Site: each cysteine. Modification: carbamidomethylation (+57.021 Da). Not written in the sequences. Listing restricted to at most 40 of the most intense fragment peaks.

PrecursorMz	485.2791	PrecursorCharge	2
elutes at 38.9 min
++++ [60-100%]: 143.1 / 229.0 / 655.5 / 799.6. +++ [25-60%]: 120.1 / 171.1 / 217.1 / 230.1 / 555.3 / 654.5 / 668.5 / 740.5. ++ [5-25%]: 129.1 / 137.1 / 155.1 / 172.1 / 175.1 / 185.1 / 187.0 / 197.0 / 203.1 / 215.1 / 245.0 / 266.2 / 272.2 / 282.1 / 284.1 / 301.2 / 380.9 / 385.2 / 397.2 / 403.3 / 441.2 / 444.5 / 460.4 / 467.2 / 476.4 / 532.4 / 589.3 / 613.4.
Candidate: AVMISAIEK(+8)
Certainty: 0.99
Mods: a heavy SILAC label on K9
Chemical formula: C36[13C]6H76N8[15N]2O13S
Calculated mass: 968.5456 Da
Intensity explained: 40%
Backbone bonds with an ion: 5 of 8
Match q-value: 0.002
From protein: Splicing factor 3B subunit 3 (SF3B3, Q15393)
Taxon: Homo sapiens
Residues the ladder does not order: A1-V2, S5-A6, I7-E8
Peaks accounted for: y7 799.6, a2 143.1, y6 668.5, y5 555.3, b2 171.1, y2 or b3-H2O 284.1, y1-H2O 137.1, y3 397.2, y2-H2O 266.2, y1 155.1, p-H2O++ 476.4

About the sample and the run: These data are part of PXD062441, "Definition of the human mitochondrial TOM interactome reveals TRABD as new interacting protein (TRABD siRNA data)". The analysed material came from Homo sapiens. The sample: strain: HEK293 Flp-In T-REx; material: whole cell lysate; medium: SILAC DMEM high glucose with 10% dialyzed FBS; time: 72 h after siRNA transfection; silac mix: TRABD siRNA versus non-targeting siRNA. Proteins were digested with trypsin. How were the spectra acquired? On Orbitrap Ascend, using HCD. Low-resolution MS/MS; allow 0.5 m/z on fragment masses.